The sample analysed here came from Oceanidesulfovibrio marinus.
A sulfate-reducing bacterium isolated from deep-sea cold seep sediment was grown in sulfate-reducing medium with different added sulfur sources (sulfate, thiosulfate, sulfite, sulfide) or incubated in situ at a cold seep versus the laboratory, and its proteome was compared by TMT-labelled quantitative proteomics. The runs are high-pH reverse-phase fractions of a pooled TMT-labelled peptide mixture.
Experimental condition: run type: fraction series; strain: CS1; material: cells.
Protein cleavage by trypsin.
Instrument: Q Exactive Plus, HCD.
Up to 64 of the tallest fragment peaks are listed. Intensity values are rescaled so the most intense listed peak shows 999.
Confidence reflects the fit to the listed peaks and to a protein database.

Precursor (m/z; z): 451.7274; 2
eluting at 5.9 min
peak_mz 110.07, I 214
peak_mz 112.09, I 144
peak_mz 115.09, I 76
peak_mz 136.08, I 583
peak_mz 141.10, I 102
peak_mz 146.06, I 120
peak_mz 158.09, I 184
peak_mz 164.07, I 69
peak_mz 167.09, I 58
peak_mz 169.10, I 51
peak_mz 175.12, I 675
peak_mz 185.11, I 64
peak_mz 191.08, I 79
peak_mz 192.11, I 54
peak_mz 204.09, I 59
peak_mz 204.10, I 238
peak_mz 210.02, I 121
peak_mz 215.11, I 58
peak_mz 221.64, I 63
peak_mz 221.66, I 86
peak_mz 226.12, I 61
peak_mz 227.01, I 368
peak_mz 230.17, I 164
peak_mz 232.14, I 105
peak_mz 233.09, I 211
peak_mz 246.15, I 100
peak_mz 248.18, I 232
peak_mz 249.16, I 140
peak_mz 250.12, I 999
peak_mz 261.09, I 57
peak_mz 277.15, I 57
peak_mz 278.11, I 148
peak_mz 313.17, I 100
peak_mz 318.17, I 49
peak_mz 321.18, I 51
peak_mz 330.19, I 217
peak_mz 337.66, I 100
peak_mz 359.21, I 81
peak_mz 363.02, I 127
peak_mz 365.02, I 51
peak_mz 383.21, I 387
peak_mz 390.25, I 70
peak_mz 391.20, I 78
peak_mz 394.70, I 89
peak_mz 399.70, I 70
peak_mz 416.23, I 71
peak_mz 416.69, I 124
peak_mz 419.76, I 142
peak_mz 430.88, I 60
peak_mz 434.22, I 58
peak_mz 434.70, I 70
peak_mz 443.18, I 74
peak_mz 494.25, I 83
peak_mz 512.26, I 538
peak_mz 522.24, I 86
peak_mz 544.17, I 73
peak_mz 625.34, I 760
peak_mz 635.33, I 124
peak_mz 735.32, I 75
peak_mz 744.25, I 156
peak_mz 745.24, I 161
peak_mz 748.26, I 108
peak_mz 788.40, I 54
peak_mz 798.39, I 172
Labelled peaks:
110.07 → imm. H
112.09 → imm. R-NH3
136.08 → imm. Y
158.09 → y1-NH3
175.12 → y1
246.15 → y2
249.16 → internal YL-CO
250.12 → a2
261.09 → b2-NH3
277.15 → internal YL
278.11 → b2
313.17 → y5^2
383.21 → y3
391.20 → b3
394.70 → y6^2
494.25 → y4-H2O
512.26 → y4
625.34 → y5
788.40 → y6
First choice: NYLEHAR
Estimated probability: 0.99
Calculated mass: 901.4406 Da; Precursor error: -0.4 ppm; Explained intensity: 53%; Cleavages seen: 6 of 6; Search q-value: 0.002; Neutral mass: 901.440 Da